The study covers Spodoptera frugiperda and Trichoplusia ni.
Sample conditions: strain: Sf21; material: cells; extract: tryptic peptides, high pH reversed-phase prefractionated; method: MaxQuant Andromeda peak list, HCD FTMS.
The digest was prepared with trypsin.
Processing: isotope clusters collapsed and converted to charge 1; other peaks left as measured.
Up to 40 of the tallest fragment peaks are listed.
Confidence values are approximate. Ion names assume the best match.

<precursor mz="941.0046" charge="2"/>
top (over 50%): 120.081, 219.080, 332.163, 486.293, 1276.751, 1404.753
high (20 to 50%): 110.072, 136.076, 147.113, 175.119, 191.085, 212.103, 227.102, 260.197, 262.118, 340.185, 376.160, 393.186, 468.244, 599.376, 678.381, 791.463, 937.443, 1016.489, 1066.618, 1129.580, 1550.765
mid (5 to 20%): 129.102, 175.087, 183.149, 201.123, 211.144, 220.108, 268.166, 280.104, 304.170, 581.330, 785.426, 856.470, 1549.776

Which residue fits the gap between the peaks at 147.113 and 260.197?
The step is 113.084; leucine or isoleucine (L/I) has residue mass 113.084 and matches it.

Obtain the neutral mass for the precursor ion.
1879.995 Da [(m/z − 1.00728) × 2].

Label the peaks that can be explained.
147.113 = y1, 260.197 = y2, 486.293 = y4, 599.376 = y5, 856.470 = y8, 1066.618 = y10, 1276.751 = y12, 219.080 = b2, 332.163 = b3, 129.102 = y1-H2O, 268.166 = b3-CH4SO, 191.085 = a2, 304.170 = a3, 340.185 = internal IPE, 468.244 = internal PLAAD, 581.330 = internal PLAADI

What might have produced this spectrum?
M(ox)AIDSAPLPLAADIPEIK
Confidence in the match: 0.99

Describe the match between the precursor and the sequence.
Theory gives m/z 941.0055; the error is then -1.0 ppm.

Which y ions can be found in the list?
y1, y2, y4, y5, y8, y10 and y12.

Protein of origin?
40S ribosomal protein S5 (LOC118262300, A0A2H1VL06, Spodoptera frugiperda), residues 16 to 33; it is shared, with other genes numbering 2.